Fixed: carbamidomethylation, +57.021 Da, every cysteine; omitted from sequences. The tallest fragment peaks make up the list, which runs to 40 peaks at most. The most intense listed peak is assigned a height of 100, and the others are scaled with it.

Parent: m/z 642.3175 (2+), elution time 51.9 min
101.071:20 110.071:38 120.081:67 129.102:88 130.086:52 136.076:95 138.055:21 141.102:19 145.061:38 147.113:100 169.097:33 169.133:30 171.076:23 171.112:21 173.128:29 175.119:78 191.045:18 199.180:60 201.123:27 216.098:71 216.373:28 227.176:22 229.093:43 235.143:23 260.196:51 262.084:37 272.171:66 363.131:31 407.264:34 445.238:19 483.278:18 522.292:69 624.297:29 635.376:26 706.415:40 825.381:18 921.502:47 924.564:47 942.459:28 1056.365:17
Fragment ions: 101.071: imm Q, 120.081: imm F, 129.102: y1-H2O, 130.086: y1-NH3, 145.061: b2, 147.113: y1, 216.098: b3, 260.196: y2, 363.131: b4, 407.264: y3, 522.292: y4, 635.376: y5, 706.415: y6, 921.502: y8
Call: SGAM(+15.99)SQALN(+0.98)FIK 99%
Elemental formula: C55H90N14O19S; Theoretical neutral mass: 1282.6227 Da; Error: -1.8 ppm; Explained intensity: 45%; Bonds covered: 9 of 11; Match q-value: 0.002; Observed mass: 1282.620 Da

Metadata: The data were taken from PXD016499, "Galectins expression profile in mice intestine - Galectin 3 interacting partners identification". The biological source of the sample is Mus musculus. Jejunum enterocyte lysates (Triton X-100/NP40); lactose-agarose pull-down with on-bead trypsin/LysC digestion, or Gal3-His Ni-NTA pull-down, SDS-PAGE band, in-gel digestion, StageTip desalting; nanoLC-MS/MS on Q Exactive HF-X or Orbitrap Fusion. The sample: strain: C57BL/6; material: jejunum enterocytes. Digestion was done with trypsin. Note that fragmentation was by HCD.